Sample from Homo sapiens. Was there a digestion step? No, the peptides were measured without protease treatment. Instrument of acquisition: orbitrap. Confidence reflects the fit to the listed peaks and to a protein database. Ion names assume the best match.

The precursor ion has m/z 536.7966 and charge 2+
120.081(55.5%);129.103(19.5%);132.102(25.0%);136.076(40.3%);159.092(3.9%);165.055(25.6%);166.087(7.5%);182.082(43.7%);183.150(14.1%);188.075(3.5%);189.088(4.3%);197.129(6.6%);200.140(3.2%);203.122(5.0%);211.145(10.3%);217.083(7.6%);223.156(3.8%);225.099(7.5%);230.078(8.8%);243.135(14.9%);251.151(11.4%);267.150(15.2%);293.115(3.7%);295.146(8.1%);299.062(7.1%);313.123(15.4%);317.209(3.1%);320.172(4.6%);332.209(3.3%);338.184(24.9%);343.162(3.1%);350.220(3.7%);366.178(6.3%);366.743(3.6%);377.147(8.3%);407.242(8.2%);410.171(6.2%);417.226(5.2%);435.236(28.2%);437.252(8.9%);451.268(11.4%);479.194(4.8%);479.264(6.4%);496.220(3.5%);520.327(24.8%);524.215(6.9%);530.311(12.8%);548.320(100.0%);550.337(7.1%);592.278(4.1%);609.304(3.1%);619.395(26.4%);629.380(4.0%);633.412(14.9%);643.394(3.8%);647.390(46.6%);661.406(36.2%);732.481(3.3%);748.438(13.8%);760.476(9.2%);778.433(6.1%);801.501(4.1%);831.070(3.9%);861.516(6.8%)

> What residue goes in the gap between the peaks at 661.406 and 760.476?
gap=99.070; residue=valine (V); residue mass=99.068

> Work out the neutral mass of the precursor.
The neutral mass is 1071.579 Da, from (m/z − 1.00728) × 2.

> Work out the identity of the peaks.
182.082	y1 +Y
313.123	y2 +M
211.145	b2 +LP
548.320	b5 +LSH
661.406	b6 +L
760.476	b7 +V
366.178	y6-H2O++
530.311	b5-H2O
643.394	b6-H2O
437.252	b8-H2O++
183.150	a2
520.327	a5
633.412	a6
732.481	a7
320.172	internal LSH-H2O
338.184	internal LSH
350.220	internal HLV
435.236	internal PLSH
451.268	internal LSHL
647.390	internal PLSHLV
136.076	imm(Y)

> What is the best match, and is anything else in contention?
{"LPLSHLVMY": 0.99}

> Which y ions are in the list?
y1 and y2.